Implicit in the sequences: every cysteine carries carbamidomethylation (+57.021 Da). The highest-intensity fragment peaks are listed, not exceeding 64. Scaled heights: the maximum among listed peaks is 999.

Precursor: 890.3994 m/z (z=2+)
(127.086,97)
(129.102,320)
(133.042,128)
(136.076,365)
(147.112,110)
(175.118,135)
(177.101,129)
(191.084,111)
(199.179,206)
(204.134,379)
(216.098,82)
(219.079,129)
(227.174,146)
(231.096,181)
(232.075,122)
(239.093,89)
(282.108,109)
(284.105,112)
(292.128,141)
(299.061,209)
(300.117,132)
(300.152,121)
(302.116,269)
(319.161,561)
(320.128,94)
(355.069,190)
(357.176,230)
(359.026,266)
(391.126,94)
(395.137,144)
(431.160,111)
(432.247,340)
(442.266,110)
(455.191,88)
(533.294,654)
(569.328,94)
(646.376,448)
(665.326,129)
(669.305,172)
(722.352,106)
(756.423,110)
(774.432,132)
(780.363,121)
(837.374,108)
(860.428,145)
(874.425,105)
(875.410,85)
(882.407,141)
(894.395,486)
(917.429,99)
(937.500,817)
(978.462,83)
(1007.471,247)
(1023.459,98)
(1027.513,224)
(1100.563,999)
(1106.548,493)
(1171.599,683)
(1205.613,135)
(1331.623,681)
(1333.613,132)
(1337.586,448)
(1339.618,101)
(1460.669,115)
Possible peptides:
1) MSTECAYYQLTIDGK (99%)
Mods: only the fixed ones | Formula: C76H118N18O27S2 | Bonds covered: 13 of 14 | Measured neutral mass: 1778.784 Da | Order taken from the database: M1-S2
Assignments: 147.112 y1, 204.134 y2, 319.161 y3, 432.247 y4, 533.294 y5, 646.376 y6, 774.432 y7, 937.500 y8, 1100.563 y9, 1171.599 y10, 1331.623 y11, 1460.669 y12, 219.079 b2, 320.128 b3, 129.102 y1-H2O, 756.423 y7-H2O, 302.116 b3-H2O, 431.160 b4-H2O, 191.084 a2, 231.096 internal TE, 232.075 internal CA, 292.128 internal YQ, 391.126 internal TEC, 395.137 internal CAY, 455.191 internal YYQ, 133.042 C(cam) immonium, 136.076 Y immonium

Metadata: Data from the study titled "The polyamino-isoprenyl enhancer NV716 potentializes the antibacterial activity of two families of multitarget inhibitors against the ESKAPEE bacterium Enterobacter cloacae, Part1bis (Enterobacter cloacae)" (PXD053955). organism=Enterobacter cloacae. Recorded for this sample: strain: ATCC 23355; material: cell lysate; extract: streptavidin enrichment of click-labelled proteins. Proteins were cut into peptides with trypsin. Measurements were performed with Q Exactive Plus as the instrument. Where isotope peaks gave a fragment's charge, it was converted to its singly charged m/z.